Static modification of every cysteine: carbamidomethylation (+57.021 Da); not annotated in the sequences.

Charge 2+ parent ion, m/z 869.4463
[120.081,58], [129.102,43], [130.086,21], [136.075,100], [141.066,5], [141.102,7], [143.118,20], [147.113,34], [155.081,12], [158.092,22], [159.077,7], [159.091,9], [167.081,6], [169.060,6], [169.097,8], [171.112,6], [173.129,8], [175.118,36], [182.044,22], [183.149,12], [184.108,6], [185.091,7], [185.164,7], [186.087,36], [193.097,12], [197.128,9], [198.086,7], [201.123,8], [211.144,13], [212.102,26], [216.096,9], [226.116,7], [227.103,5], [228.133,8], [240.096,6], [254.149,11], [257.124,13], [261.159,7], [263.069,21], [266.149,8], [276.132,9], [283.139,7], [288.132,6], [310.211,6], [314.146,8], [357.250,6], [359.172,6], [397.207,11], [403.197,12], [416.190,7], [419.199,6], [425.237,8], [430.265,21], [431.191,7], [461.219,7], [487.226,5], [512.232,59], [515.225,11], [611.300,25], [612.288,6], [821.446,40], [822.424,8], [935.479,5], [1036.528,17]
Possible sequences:
1. NAAGFAAVTNPLVN(+0.98)SYK (99%)
PTMs: deamidation on N14
Formula: C78H120N20O25
Monoisotopic mass: 1736.8733 Da
Error: +2.7 ppm
Matched intensity: 68%
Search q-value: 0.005
Source protein: Glutamine synthetase (CDV28_1183, A0A521G116)
Neutral mass: 1736.878 Da
Order not shown by the fragments: N1-A2, A6-V8, P11-L12, S15-Y16
Marked peaks:
mz,ion
120.081,F immonium
129.102,y1-H2O
130.086,y1-NH3
136.075,Y immonium
143.118,int(AV-CO)
147.113,y1
158.092,a2
169.060,b2-NH3
171.112,int(AV)
173.129,int(VT-CO)
183.149,int(PL-CO)
184.108,int(NP-CO)
186.087,b2
198.086,int(TN-H2O)
201.123,int(VT)
211.144,int(PL)
212.102,int(NP)
216.096,int(TN)
240.096,b3-NH3
257.124,b3
276.132,int(AGF)
310.211,int(PLV)
314.146,b4
397.207,y3
425.237,int(PLVN(+0.98))
461.219,b5
512.232,y4
515.225,b6-NH3
611.300,y5
821.446,y7
935.479,y8
1036.528,y9

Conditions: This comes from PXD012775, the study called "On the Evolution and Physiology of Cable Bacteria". Material from Candidatus Electronema was analysed. Conditions of this sample: material: freshwater sediment enrichment lysate. Proteolysis was carried out with trypsin. Analysis was carried out on Q Exactive. Note that fragments of known charge are reported as if singly charged.